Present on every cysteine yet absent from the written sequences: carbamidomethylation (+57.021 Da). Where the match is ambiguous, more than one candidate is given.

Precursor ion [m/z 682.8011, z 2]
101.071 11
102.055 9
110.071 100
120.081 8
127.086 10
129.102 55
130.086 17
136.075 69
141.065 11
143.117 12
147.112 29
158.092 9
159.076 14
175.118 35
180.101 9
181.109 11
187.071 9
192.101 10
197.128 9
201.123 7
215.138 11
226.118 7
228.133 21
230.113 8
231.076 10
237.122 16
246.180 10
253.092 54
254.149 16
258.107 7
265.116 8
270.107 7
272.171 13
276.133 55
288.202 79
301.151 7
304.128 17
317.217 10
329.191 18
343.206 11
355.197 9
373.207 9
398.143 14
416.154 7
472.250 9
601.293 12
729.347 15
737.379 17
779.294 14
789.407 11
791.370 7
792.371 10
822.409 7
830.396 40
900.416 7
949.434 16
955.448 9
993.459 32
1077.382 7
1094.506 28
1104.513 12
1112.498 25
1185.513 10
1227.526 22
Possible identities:
* HDYCGVTEDLR, favoured
* HDYCGVTEDIR, outside chance
I/L variants: identical fragment masses.
Annotated peaks, assuming the first: E immonium at 102.055, H immonium at 110.071, Y immonium at 136.075, y1-NH3 at 158.092, y1 at 175.118, internal-VT at 201.123, b2 at 253.092, y2 at 288.202, b3-H2O at 398.143, b3 at 416.154, y7 at 789.407, y8 at 949.434, b9 at 1077.382, y9 at 1112.498, y10 at 1227.526
Probably co-isolated: ASLTYTQEEAPR, charge 2, m/z 683.34; its peaks: b2 at 159.076, y2 at 272.171, y3 at 343.206, b4 at 373.207, y4 at 472.250, y5 at 601.293, y6 at 729.347, y7 at 830.396, y8 at 993.459, y9 at 1094.506

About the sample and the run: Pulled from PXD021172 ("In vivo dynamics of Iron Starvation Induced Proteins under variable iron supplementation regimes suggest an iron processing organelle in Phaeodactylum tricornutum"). The sample was taken from Phaeodactylum tricornutum. The sample: material: cells. Proteins were subjected to digestion with trypsin. These spectra were measured on Q Exactive Plus.